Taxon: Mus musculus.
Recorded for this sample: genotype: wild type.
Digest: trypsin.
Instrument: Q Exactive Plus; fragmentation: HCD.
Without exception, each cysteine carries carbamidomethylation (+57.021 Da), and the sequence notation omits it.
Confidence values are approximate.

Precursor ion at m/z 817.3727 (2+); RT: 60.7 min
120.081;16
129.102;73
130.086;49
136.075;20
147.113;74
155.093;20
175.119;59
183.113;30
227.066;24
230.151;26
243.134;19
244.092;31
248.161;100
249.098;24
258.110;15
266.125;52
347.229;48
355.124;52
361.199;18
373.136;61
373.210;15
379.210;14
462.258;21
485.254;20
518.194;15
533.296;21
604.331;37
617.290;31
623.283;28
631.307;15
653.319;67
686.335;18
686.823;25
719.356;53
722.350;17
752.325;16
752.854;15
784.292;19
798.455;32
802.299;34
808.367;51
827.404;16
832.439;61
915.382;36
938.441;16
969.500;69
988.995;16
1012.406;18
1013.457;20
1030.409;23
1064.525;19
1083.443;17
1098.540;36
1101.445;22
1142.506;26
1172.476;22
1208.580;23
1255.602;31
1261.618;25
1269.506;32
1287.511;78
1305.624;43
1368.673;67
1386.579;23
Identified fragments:
m/z 147.113: y1+
m/z 248.161: y2+
m/z 347.229: y3+
m/z 462.258: y4+
m/z 533.296: y5+
m/z 604.331: y6+
m/z 719.356: y7+
m/z 832.439: y8+
m/z 969.500: y9+
m/z 485.254: y9++
m/z 1098.540: y10+
m/z 1261.618: y11+
m/z 631.307: y11++
m/z 752.854: y13++
m/z 373.136: b3+
m/z 802.299: b6+
m/z 915.382: b7+
m/z 1030.409: b8+
m/z 1101.445: b9+
m/z 1172.476: b10+
m/z 1287.511: b11+
m/z 1386.579: b12+
m/z 129.102: y1-H2O+
m/z 130.086: y1-NH3+
m/z 230.151: y2-H2O+
m/z 686.335: y12-H2O++
m/z 686.823: y12-NH3++
m/z 227.066: b2-H2O+
m/z 355.124: b3-H2O+
m/z 518.194: b4-H2O+
m/z 784.292: b6-H2O+
m/z 1012.406: b8-H2O+
m/z 1083.443: b9-H2O+
m/z 1269.506: b11-H2O+
m/z 808.367: precursor-H2O++
m/z 244.092: int. DQ
m/z 258.110: int. DAA
m/z 136.075: Y immonium
Potential peptides:
  EDQYEHLDAADVTK - 99%
Calculated monoisotopic mass: 1632.7267 Da; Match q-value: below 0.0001; Source protein: Heat shock 70 kDa protein 4 (Hspa4, Q61316); Protein's organism: Mus musculus